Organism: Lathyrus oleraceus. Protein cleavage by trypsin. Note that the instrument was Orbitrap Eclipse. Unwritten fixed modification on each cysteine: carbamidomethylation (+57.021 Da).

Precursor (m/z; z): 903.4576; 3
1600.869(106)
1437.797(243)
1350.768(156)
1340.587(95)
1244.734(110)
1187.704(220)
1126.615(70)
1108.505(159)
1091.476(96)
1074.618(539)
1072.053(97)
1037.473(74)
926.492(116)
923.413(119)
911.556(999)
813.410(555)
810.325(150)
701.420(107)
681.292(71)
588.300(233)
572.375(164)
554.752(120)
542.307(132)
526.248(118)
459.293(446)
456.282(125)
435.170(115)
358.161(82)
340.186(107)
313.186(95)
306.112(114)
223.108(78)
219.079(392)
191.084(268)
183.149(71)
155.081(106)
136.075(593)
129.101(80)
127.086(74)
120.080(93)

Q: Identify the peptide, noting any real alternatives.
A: {"M[Oxidation]ASFIDEINAYSYLYPLELPSKK": "firm, 99%"}

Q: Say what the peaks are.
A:
459.293	y4
572.375	y5
701.420	y6
911.556	y8
456.282	y8^2
1074.618	y9
1187.704	y10
1350.768	y11
1437.797	y12
1600.869	y13
1072.053	y18^2
219.079	b2
306.112	b3
681.292	b6
923.413	b8
1108.505	b10
129.101	y1-H2O
155.081	b2-CH4SO
435.170	b4-H2O
1091.476	b10-NH3
1340.587	b12-H2O
191.084	a2
313.186	int(PSK)
340.186	int(PLE)
358.161	int(IDE)
120.080	immonium F
136.075	immonium Y

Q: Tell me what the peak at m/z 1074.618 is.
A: The ion observed at m/z 1074.618 is y9. It represents the last 9 residues (YPLELPSKK), charge 1+.